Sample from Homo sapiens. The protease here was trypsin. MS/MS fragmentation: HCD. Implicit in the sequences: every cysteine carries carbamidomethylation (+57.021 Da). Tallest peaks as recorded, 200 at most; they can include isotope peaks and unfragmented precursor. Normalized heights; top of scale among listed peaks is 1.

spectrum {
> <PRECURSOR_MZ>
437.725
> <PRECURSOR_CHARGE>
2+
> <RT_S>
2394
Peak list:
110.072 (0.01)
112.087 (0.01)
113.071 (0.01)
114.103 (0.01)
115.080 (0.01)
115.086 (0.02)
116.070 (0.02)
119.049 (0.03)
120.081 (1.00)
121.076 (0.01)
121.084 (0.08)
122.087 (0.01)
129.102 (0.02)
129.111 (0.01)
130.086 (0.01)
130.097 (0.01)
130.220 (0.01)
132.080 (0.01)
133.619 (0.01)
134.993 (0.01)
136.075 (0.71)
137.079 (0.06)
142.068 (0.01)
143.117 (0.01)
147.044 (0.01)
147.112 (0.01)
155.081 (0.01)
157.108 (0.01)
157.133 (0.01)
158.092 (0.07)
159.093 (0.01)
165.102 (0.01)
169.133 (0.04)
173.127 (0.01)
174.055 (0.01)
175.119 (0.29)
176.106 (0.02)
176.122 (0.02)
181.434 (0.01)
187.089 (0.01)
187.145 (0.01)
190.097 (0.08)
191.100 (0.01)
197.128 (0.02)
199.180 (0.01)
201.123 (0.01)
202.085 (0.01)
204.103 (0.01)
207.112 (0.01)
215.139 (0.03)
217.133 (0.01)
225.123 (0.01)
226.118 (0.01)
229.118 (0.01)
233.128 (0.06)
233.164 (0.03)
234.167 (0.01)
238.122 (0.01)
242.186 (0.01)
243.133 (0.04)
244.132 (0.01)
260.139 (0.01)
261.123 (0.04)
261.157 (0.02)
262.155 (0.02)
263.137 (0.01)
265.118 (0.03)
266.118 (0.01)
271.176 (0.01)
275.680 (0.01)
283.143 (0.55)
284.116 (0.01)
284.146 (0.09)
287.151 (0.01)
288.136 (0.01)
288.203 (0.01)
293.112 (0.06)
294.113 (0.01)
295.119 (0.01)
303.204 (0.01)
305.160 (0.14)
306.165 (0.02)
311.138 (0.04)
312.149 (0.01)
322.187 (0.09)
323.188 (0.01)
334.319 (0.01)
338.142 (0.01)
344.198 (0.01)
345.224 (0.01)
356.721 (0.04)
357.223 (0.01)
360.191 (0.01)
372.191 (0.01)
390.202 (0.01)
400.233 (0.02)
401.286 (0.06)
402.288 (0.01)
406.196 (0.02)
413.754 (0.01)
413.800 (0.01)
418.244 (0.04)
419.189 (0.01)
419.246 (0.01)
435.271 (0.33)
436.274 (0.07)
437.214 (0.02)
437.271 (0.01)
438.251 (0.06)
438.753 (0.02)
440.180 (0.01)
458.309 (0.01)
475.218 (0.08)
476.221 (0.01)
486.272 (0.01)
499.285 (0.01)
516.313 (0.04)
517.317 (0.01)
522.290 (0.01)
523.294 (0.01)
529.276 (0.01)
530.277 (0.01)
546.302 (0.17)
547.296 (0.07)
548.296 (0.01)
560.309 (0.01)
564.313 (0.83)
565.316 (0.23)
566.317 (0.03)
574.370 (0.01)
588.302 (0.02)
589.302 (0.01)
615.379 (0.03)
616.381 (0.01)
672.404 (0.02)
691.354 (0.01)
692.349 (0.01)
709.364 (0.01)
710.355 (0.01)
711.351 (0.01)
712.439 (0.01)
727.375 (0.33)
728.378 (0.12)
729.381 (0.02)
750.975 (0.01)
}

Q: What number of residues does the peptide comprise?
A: Peptide length = 6 residues.

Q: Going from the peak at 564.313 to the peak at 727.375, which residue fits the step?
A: Delta = 163.062; match: tyrosine (Y) (residue mass 163.063).

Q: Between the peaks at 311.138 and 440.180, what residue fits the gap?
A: Subtraction gives 129.042, which matches the residue mass of glutamate (E) (129.043).

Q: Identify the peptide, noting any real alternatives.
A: FYELFR 0.99

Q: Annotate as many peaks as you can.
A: 175.119 = y1 | 322.187 = y2 | 435.271 = y3 | 564.313 = y4 | 727.375 = y5 | 311.138 = b2 | 440.180 = b3 | 157.108 = y1-H2O | 158.092 = y1-NH3 | 305.160 = y2-NH3 | 418.244 = y3-NH3 | 546.302 = y4-H2O | 709.364 = y5-H2O | 710.355 = y5-NH3 | 283.143 = a2 | 215.139 = int(EL-CO) | 225.123 = int(EL-H2O) | 233.164 = int(LF-CO) | 243.133 = int(EL) | 261.157 = int(LF) | 265.118 = int(YE-CO) | 293.112 = int(YE) | 372.191 = int(ELF-H2O) | 390.202 = int(ELF) | 406.196 = int(YEL) | 112.087 = imm R-NH3 | 120.081 = imm F | 136.075 = imm Y | 121.084 = imm F 13C | 122.087 = imm F 13C2 | 137.079 = imm Y 13C | 176.122 = y1 13C | 234.167 = int(LF-CO) 13C | 284.146 = a2 13C | 294.113 = int(YE) 13C | 306.165 = y2-NH3 13C | 323.188 = y2 13C | 419.246 = y3-NH3 13C | 436.274 = y3 13C | 565.316 = y4 13C | 566.317 = y4 13C2 | 728.378 = y5 13C | 729.381 = y5 13C2

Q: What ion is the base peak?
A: m/z 120.081 represents imm F, namely the immonium ion of phenylalanine.

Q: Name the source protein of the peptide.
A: [F-actin]-monooxygenase MICAL2 (MICAL2, O94851), residues 617 to 622.